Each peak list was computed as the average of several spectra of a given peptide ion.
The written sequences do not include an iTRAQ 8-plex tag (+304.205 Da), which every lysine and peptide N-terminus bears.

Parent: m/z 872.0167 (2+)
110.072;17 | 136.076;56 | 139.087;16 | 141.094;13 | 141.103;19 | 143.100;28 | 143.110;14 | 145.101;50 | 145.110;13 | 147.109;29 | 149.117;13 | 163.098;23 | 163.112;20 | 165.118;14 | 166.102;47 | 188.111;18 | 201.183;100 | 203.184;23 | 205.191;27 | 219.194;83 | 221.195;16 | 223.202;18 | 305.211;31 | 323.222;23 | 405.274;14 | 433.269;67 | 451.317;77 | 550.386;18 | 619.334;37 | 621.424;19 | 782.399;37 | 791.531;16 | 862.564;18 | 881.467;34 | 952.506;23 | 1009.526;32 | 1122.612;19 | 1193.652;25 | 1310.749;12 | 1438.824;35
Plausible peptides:
1. QGEYVAGLAVK - 0.99
Mods: only the fixed ones; Molecular formula: C65[13C]14H131N19[15N]2O22; Calculated monoisotopic mass: 1742.0188 Da; Explained intensity: 45%; Cleavages seen: 9 of 10; Protein's organism: Escherichia coli; Stretches of unproven order: G2-E3
Ion assignments:
451.317: y1
550.386: y2
621.424: y3
791.531: y5
862.564: y6
1310.749: y10
433.269: b1
619.334: b3
782.399: b4
881.467: b5
952.506: b6
1009.526: b7
1122.612: b8
1193.652: b9
405.274: a1
136.076: imm(Y)
305.211: intact tag

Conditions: Sample from Escherichia coli. How were the ions fragmented? By HCD.